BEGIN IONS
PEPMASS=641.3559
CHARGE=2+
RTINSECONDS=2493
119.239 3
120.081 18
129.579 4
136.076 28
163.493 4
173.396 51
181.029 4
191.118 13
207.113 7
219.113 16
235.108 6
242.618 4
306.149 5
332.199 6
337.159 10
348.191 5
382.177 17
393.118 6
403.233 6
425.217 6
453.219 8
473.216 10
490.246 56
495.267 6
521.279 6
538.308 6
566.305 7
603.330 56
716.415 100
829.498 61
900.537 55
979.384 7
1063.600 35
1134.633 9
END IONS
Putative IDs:
#1 FAYALLLPSMR	99%
Mods: none | Formula: C61H96N14O14S | Calculated mass: 1280.6951 Da | Mass error: +1.7 ppm | Share of listed intensity explained: 80% | Bond coverage: 7 of 10 | Precursor neutral mass: 1280.697 Da | Stretches of unproven order: P8-R11
Fragment ions: 490.246 y4, 603.330 y5 +L, 716.415 y6 +L, 829.498 y7 +L, 900.537 y8 +A, 1063.600 y9 +Y, 1134.633 y10 +A, 219.113 b2 +FA, 382.177 b3 +Y, 453.219 b4 +A, 566.305 b5 +L, 473.216 y4-NH3, 191.118 a2, 425.217 a4, 207.113 internal-AY-CO, 235.108 internal-AY, 348.191 internal-YAL, 120.081 Imm-F, 136.076 Imm-Y

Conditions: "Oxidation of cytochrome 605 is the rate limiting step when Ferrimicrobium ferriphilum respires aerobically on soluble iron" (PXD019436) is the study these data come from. In terms of species, the sample is from Ferrimicrobium acidiphilum DSM 19497. Sample details: run type: fraction series; strain: DSM 19497; material: cells; fraction: basic reverse phase fraction 07. Protease used: trypsin. Spectra were recorded on Orbitrap Fusion using HCD fragmentation.